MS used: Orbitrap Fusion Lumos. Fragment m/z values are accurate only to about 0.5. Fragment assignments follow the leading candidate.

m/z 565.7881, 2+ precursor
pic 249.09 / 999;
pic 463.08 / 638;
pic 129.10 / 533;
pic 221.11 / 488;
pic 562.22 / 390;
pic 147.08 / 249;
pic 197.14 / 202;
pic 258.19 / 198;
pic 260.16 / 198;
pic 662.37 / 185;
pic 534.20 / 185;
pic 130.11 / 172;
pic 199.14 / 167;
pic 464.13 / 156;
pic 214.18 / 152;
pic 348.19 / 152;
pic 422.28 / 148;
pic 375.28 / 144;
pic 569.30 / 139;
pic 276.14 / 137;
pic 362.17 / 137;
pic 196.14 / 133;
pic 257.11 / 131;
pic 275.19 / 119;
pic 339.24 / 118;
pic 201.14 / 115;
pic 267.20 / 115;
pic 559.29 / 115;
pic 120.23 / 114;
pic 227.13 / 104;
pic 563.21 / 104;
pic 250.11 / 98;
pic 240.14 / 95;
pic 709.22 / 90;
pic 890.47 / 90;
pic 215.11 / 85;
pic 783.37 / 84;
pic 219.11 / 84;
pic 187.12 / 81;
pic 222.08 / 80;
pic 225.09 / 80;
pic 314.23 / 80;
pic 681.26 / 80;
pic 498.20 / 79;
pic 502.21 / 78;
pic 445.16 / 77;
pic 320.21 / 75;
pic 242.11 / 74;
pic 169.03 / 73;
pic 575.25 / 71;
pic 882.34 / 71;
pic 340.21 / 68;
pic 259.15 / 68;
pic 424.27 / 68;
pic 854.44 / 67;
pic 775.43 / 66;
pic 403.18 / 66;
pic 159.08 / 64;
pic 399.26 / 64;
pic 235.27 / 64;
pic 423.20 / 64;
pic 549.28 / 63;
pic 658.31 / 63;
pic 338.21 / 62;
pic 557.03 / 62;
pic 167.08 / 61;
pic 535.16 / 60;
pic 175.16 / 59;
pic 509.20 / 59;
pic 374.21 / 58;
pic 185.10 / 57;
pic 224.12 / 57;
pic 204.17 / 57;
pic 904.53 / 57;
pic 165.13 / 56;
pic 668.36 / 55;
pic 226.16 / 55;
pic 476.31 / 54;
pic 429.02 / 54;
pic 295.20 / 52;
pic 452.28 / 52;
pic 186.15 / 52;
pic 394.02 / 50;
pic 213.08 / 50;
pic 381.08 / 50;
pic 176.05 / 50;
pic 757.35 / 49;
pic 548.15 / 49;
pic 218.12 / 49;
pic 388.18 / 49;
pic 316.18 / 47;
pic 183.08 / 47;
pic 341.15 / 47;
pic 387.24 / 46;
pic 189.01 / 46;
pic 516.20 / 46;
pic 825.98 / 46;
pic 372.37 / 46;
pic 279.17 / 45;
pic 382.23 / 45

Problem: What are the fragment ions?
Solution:
| m/z | ion |
|---|---|
| 147.08 | y1 |
| 275.19 | y2 |
| 422.28 | y3 |
| 569.30 | y4 |
| 668.36 | y5 |
| 783.37 | y6 |
| 249.09 | b2 |
| 348.19 | b3 |
| 463.08 | b4 |
| 562.22 | b5 |
| 709.22 | b6 |
| 129.10 | y1-H2O |
| 257.11 | y2-H2O |
| 445.16 | b4-H2O |
| 221.11 | a2 |
| 320.21 | a3 |
| 464.13 | b4 M+1 |
| 563.21 | b5 M+1 |

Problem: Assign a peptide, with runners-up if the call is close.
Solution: (-17.03)-QHVDVFFQK (0.99)

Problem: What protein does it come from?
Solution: A-type potassium channel modulatory protein KCNIP1 (Kcnip1, Q8R426), residues 184 to 192.

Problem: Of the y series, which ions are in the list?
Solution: y1, y2, y3, y4, y5 and y6.